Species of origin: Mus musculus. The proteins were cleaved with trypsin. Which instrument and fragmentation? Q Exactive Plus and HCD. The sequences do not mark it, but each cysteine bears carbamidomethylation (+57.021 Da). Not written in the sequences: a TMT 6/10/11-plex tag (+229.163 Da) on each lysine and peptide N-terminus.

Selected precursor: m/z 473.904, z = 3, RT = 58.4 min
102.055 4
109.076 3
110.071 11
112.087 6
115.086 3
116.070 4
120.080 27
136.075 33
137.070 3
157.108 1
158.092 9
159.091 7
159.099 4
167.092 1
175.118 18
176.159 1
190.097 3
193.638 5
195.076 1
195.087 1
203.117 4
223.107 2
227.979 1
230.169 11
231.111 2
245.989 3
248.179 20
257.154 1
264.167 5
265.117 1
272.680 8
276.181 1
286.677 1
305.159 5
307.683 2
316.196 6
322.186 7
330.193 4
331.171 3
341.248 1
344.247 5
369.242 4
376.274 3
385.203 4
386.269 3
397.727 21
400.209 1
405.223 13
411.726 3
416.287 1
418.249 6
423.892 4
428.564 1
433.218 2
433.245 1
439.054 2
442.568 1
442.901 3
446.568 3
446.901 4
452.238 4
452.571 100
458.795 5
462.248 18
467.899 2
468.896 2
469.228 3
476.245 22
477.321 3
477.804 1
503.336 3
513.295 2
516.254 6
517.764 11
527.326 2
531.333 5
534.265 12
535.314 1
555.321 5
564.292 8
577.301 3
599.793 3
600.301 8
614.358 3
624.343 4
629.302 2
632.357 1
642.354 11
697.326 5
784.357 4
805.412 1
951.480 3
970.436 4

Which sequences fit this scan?
RWSYEM[+15.9949]FR, 0.99

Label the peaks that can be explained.
175.118,y1
322.186,y2
386.269,b1
193.638,b1(2+)
286.677,b2(2+)
330.193,b3(2+)
411.726,b4(2+)
951.480,b5
476.245,b5(2+)
157.108,y1-H2O
158.092,y1-NH3
305.159,y2-NH3
405.223,y3-CH4SO
534.265,y4-CH4SO
697.326,y5-CH4SO
784.357,y6-CH4SO
970.436,y7-CH4SO
555.321,b2-NH3
642.354,b3-NH3
805.412,b4-NH3
452.571,parent-CH4SO(3+)
467.899,parent-H2O(3+)
102.055,imm E
112.087,imm R-NH3
120.080,imm F
136.075,imm Y
159.091,imm W
230.169,tag ion

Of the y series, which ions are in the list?
y1 and y2.

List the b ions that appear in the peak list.
b1, b2, b3, b4 and b5.

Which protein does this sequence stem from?
Acetyl-CoA carboxylase 1 (Acaca, Q5SWU9), residues 138 to 145.

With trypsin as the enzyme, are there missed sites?
The count is 1, after R1.